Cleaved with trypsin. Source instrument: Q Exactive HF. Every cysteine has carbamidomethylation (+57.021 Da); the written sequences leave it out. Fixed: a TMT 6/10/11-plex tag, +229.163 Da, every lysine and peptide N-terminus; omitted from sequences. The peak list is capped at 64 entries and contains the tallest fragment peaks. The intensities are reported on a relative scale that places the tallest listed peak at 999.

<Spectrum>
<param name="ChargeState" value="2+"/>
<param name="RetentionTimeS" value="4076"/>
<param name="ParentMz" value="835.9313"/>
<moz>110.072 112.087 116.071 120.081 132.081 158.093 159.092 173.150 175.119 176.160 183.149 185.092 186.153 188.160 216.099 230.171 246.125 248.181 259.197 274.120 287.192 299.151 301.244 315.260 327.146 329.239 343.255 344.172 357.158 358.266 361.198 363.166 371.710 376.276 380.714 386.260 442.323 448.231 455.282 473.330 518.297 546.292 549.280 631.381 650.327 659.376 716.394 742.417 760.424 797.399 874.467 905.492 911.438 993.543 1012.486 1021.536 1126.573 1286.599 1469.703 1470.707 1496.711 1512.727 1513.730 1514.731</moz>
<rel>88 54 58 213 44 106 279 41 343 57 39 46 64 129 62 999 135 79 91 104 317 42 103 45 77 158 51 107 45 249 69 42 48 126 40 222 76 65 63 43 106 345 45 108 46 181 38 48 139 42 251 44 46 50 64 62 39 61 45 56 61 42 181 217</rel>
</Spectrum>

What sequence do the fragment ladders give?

With a charge of 2+, the precursor at m/z 835.9313 amounts to 1669.848 Da as a neutral molecule.

y series, C-terminal end first, starting from the mass of water plus a proton (19.018):
y1 175.119: +156.101 = R
y2 361.198: +186.079 = W
y3 448.231: +87.033 = S
y4 549.280: +101.049 = T
y5 650.327: +101.047 = T
y6 797.399: +147.072 = F
y7 911.438: +114.039 = N
y8 1012.486: +101.048 = T
Remaining mass between the last y ion and MH+: 658.37 = an unread stretch

Beginning at a proton (1.007), read the b ions from the N-terminus:
b1 287.192: +286.185 = G with the terminal +229.16
b2 386.260: +99.068 = V
b3 546.292: +160.032 = C(+57.02)
b4 659.376: +113.084 = L/I
b5 760.424: +101.048 = T
b6 874.467: +114.043 = N
b7 1021.536: +147.069 = F

Match = GVCITNFTTSWR, mass (calc.) = 1669.845 Da. The ladders do not distinguish L from I.

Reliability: almost certain, 99%
Assigned peaks:
R-NH3 immonium	112.087
F immonium	120.081
y1-NH3	158.093
W immonium	159.092
y1	175.119
internal TN	216.099
cleaved tag	230.171
internal CI-CO	246.125
a1	259.197
internal CI	274.120
b1	287.192
y2-NH3	344.172
a2	358.266
y2	361.198
internal TNF	363.166
b2	386.260
y3	448.231
a3	518.297
b3	546.292
y4	549.280
a4	631.381
y5	650.327
b4	659.376
b5-H2O	742.417
b5	760.424
y6	797.399
b6	874.467
y7	911.438
a7	993.543
y8	1012.486
b7	1021.536